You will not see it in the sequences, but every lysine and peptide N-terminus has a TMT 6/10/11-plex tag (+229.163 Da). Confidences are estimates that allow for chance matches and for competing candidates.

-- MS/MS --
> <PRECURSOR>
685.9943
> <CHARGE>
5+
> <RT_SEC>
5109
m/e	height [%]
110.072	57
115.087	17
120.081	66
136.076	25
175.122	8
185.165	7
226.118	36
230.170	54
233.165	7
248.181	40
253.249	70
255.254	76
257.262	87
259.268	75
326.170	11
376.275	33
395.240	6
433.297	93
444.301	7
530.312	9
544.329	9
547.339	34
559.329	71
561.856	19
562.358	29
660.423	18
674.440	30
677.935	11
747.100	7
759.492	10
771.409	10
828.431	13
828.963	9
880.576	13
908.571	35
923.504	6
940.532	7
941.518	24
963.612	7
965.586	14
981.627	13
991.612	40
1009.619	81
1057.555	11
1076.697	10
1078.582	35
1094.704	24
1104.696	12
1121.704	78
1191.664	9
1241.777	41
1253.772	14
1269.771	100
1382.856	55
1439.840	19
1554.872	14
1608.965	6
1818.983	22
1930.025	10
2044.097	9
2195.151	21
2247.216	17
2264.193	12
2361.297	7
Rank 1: SKPHTLFLPQYTDADFILVVLNGK with a sodium ion in place of a proton (+21.982 Da) (unlocalised) [probable, 90%]
From protein: Vicilin 47k (vc-2, D3VNE2)
Protein positions: 76-99
Protein's organism: Pisum sativum
Observed mass: 3424.935 Da
Assigned peaks: 110.07 -> imm(H), 120.08 -> imm(F), 136.08 -> imm(Y), 226.12 -> int(PQ), 230.17 -> intact tag, 376.28 -> y1, 433.30 -> y2, 530.31 -> y3-17, 547.34 -> y3, 561.86 -> b6^2+, 660.42 -> y4, 759.49 -> y5, 880.58 -> a4, 908.57 -> b4, 981.63 -> a5, 991.61 -> b5-18, 1009.62 -> b5, 1104.70 -> b6-18, 1241.78 -> a7, 1269.77 -> b7, 1382.86 -> b8, 1439.84 -> y11, 1554.87 -> y12, 1818.98 -> y14, 1930.03 -> y15-17, 2044.10 -> y16, 2195.15 -> b15

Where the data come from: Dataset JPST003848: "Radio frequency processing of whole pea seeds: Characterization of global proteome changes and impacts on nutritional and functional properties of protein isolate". The sample material stems from Lathyrus oleraceus subsp. oleraceus. Sample conditions: material: seed protein isolate. Proteins were digested with trypsin. What were the spectra measured on? Q Exactive.